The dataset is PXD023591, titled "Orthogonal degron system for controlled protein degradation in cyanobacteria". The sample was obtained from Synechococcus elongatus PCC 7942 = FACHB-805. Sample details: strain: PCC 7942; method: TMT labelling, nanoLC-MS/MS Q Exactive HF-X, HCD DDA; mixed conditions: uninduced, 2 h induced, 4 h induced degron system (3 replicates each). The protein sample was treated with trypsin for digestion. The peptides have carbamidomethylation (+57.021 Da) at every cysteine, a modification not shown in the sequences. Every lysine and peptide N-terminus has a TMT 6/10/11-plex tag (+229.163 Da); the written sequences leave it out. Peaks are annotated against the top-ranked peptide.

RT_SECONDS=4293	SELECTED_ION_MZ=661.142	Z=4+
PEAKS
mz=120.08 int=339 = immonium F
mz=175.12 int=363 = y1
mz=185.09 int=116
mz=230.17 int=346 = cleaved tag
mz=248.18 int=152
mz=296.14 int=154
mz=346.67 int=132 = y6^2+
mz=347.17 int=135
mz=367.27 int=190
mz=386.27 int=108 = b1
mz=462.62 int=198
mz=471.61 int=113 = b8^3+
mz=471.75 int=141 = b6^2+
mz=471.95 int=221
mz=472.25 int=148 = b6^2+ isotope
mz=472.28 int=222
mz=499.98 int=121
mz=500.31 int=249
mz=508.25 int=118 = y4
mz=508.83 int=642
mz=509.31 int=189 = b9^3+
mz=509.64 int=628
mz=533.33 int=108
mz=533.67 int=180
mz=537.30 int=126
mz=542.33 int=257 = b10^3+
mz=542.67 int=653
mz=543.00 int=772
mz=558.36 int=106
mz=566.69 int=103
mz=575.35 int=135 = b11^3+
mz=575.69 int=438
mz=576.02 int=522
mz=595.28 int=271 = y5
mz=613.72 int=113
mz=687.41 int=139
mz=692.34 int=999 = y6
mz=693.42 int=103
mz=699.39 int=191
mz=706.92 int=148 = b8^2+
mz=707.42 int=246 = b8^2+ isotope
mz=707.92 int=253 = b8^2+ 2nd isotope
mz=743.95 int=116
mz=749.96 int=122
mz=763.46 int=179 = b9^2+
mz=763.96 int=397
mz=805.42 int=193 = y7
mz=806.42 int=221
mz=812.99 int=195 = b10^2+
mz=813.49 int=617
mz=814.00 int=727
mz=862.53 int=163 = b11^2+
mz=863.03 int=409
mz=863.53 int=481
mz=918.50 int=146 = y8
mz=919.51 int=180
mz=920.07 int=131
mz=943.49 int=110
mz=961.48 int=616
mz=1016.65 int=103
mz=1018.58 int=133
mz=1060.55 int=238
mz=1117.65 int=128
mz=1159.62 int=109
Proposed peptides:
1. RPENTDKLIVVILPSFGER | very high
PTMs: only the fixed ones
Matched intensity: 31%
Bonds covered: 11 of 18
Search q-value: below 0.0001
From protein: Cysteine synthase (Synpcc7942_1466, Q31N73)
Taxon: Synechococcus elongatus
Order not fixed by the main ion series: P2-D6, K7-L8, F16-E18